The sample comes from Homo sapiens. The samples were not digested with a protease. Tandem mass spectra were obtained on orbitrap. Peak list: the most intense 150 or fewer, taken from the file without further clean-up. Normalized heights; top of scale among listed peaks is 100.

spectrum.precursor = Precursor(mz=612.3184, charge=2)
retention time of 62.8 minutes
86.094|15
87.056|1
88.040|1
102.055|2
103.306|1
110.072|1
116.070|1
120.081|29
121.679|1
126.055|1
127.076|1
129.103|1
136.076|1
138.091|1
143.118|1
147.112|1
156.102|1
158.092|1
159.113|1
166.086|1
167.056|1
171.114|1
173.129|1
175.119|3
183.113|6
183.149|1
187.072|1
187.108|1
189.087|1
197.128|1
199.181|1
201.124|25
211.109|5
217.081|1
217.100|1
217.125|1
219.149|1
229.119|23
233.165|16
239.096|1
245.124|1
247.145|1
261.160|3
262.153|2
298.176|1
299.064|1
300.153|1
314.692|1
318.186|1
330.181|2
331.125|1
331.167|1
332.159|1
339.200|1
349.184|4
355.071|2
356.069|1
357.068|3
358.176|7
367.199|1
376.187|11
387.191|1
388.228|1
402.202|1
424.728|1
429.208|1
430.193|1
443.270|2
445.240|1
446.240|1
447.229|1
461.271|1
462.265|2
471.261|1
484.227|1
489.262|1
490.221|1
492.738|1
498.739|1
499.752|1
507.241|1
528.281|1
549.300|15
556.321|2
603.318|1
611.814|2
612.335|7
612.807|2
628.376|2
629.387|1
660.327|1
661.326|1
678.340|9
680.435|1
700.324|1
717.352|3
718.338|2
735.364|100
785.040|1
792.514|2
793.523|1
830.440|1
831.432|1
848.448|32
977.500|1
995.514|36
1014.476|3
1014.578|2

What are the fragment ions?
175.119 y1 +R, 262.153 y2 +S, 349.184 y3 +S, 462.265 y4 +L, 549.300 y5 +S, 678.340 y6 +E, 735.364 y7 +G, 848.448 y8 +I, 424.728 y8++, 995.514 y9 +F, 229.119 b2 +EV, 376.187 b3 +F, 158.092 y1-NH3, 245.124 y2-NH3, 332.159 y3-NH3, 445.240 y4-NH3, 660.327 y6-H2O, 717.352 y7-H2O, 718.338 y7-NH3, 830.440 y8-H2O, 977.500 y9-H2O, 211.109 b2-H2O, 358.176 b3-H2O, 471.261 b4-H2O, 528.281 b5-H2O, 102.055 a1, 201.124 a2, 603.318 precursor-H2O++, 143.118 internal IG-CO, 171.114 internal IG, 187.072 internal GE, 189.087 internal ES-CO, 217.081 internal ES, 219.149 internal VF-CO, 233.165 internal FI-CO, 247.145 internal VF, 261.160 internal FI, 387.191 internal IGES, 120.081 imm(F), 446.240 y4-NH3 13C, 661.326 y6-H2O 13C

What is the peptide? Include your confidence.
* EVFIGESLSSR - high, 99%